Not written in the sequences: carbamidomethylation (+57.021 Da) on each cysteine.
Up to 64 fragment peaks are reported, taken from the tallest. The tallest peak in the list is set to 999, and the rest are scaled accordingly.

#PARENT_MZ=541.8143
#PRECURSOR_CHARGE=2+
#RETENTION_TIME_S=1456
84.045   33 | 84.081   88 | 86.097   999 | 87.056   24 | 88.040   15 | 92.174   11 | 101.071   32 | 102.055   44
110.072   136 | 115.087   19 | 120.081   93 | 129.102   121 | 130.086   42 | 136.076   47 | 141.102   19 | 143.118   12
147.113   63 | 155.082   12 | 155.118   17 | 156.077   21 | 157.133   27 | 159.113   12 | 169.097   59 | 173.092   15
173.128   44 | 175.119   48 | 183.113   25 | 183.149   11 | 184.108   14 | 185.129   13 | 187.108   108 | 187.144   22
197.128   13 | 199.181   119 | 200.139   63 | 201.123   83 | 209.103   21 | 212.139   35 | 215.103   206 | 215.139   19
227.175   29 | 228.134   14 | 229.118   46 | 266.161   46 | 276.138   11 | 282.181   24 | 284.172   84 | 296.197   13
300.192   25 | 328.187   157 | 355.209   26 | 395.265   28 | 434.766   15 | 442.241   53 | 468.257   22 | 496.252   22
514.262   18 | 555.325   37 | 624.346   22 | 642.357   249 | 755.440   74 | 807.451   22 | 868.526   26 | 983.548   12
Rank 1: VDLISLSAHK
Estimated confidence: 99%
Mods: none
Calculated mass: 1081.6132 Da
Precursor error: +0.8 ppm
Backbone bonds with an ion: 9 of 9
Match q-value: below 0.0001
Source protein: Cysteine desulfurase IscS (iscS, B6EGX5)
Location: 199-208
Protein's organism: Aliivibrio salmonicida
Observed mass: 1081.614 Da
Residues the ladder does not order: none
Annotation: 86.097 (Imm-L/I); 642.357 (y(6)); 215.103 (b(2)); 328.187 (b(3)); 110.072 (Imm-H); 129.102 (y(1)-H2O); 199.181 (LI-CO internal); 187.108 (a(2)); 84.081 (Imm-K-NH3); 284.172 (y(2)); 201.123 (IS internal); 755.440 (y(7)); 147.113 (y(1)); 442.241 (y(4)); 266.161 (y(2)-H2O); 229.118 (DL internal); 173.128 (IS-CO internal); 130.086 (y(1)-NH3); 555.325 (y(5)); 227.175 (LI internal); 355.209 (y(3)); 868.526 (y(8)); 300.192 (a(3)); 183.113 (IS-H2O internal); 624.346 (y(6)-H2O); 209.103 (AH internal); 88.040 (Imm-D); 434.766 (y(8)++); 983.548 (y(9))

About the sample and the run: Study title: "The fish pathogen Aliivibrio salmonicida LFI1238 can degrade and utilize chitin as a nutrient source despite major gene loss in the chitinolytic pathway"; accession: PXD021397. The sample was obtained from Aliivibrio salmonicida LFI1238. The sample: strain: LFI1238; medium: minimal medium with 1% beta-chitin as sole carbon source; time: mid-exponential phase. Enzymatic digestion was performed using trypsin. MS/MS on Q Exactive, fragmentation by HCD.